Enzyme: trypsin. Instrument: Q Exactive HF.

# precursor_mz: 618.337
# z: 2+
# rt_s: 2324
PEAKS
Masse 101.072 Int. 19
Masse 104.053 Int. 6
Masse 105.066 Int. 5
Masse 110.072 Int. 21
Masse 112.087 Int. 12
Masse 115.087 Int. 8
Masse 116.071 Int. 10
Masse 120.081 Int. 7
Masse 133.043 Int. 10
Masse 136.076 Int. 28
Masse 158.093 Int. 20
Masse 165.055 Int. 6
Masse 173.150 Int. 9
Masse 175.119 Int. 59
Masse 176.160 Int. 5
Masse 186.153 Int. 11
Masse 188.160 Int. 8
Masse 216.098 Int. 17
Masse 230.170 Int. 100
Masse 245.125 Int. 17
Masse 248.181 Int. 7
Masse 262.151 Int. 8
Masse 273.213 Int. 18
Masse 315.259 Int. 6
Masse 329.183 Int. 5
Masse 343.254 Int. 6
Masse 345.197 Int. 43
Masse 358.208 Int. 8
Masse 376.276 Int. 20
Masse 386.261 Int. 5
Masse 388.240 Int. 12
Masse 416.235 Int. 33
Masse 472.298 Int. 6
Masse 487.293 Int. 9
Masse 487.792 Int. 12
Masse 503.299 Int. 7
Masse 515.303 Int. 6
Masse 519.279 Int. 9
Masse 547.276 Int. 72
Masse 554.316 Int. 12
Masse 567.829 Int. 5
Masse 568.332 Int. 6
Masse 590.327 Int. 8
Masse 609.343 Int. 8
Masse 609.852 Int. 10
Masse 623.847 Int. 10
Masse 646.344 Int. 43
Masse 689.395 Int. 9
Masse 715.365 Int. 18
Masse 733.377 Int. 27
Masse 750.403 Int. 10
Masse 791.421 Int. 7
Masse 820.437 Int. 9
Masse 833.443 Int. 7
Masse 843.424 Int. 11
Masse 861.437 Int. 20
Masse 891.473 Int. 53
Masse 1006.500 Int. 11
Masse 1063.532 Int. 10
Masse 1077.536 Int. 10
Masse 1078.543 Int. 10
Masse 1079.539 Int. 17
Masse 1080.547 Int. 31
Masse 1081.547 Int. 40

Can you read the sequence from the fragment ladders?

The precursor m/z of 618.337 at charge 2+ translates to a neutral mass of 1234.659 Da.

y ions: C-terminus first, starting mass water plus a proton (19.018):
y1 175.119: +156.101 = R
y2 262.151: +87.032 = S
y4 503.299: +241.148 = a gap (could be L/I + Q, in either order)
y5 590.327: +87.028 = S
y6 689.395: +99.068 = V
y7 820.437: +131.042 = M
y8 891.473: +71.036 = A
Between the last y ion and the whole peptide (MH+): 344.19 = D with the terminal +229.16

The b series goes from the N-terminus, and its starting value is a proton (1.007):
b1 345.197: +344.190 = D with the terminal +229.16
b2 416.235: +71.038 = A
b3 547.276: +131.041 = M
b4 646.344: +99.068 = V
b5 733.377: +87.033 = S
b6 861.437: +128.060 = Q
The gap from the last b ion to the whole peptide (MH+, less water) is 356.22, which corresponds to a gap, not read here

The complement of y 262.151 lies 113.09 from b 861.437: L/I

Peptide match (tmt)-DAMVSQLSR; calc. mass 1234.654 Da. These steps cannot tell L from I.

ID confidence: near certain
Interpreted peaks:
  175.119 y1
  262.151 y2
  503.299 y4
  590.327 y5
  689.395 y6
  820.437 y7
  891.473 y8
  345.197 b1
  416.235 b2
  547.276 b3
  646.344 b4
  733.377 b5
  861.437 b6
  158.093 y1-NH3
  245.125 y2-NH3
  358.208 y3-NH3
  715.365 b5-H2O
  843.424 b6-H2O
  388.240 a2
  519.279 a3
  833.443 a6
  216.098 internal SQ
  329.183 internal SQL
  101.072 imm(Q)
  104.053 imm(M)
  112.087 imm(R-NH3)
  230.170 cleaved tag